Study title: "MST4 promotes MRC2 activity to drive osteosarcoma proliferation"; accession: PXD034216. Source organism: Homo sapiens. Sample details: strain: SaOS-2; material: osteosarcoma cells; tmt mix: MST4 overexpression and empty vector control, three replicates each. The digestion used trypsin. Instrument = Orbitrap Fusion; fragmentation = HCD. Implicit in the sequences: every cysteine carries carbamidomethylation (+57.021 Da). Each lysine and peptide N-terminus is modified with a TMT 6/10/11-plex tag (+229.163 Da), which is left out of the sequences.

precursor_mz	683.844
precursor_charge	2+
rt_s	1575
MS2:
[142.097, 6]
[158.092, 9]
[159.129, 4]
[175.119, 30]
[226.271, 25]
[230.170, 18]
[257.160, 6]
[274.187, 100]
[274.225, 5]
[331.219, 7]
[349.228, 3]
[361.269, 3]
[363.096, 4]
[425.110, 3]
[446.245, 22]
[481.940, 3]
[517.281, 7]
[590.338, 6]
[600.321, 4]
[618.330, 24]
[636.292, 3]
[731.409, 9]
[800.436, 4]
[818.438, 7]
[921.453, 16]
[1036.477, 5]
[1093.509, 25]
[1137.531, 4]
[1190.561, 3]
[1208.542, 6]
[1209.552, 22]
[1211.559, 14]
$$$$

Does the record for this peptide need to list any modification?
No, there is none to report.

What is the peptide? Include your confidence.
- TDATLSCDVR, 0.99

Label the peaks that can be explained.
y1-NH3 at 158.09 | y1 at 175.12 | whole tag at 230.17 | y2-NH3 at 257.16 | y2 at 274.19 | b1 at 331.22 | internal SCD at 363.10 | b2 at 446.25 | b3 at 517.28 | a4 at 590.34 | b4-H2O at 600.32 | b4 at 618.33 | b5 at 731.41 | b6-H2O at 800.44 | b6 at 818.44 | y8 at 921.45 | y9 at 1036.48 | b8 at 1093.51

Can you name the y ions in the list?
y1, y2, y8 and y9.

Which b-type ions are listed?
b1, b2, b3, b4, b5, b6 and b8.

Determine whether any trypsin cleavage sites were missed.
No missed sites.